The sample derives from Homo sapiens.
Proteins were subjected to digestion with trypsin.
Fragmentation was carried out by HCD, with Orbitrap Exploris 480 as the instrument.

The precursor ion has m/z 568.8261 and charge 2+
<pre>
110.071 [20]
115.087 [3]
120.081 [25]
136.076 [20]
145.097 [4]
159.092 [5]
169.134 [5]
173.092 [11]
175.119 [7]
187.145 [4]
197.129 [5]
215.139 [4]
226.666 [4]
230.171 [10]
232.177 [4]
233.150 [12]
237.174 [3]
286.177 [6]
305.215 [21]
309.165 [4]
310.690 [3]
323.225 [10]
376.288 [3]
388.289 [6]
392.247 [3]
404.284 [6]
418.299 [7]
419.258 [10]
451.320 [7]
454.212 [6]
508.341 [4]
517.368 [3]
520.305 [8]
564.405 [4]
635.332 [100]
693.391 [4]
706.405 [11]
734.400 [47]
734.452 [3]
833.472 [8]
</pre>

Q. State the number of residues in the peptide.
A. The peptide is 8 residues long.

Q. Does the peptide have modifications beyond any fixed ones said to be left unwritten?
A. Yes. Modification entry: a TMTpro tag on the N-terminus.

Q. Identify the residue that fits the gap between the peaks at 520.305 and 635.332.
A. The gap equals 115.027 and corresponds to aspartate (D), which has a residue mass of 115.027.

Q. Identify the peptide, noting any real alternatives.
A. (tmtpro)-NTDVVATL
Reliability: confident, 99%
Alternatives: none

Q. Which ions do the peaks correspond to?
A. 635.33 b3, 734.40 b4, 305.22 intact tag, 233.15 y2, 173.09 int AT, 706.41 a4, 419.26 b1, 833.47 b5, 520.31 b2, 286.18 y3-H2O, 145.10 int AT-CO, 215.14 y2-H2O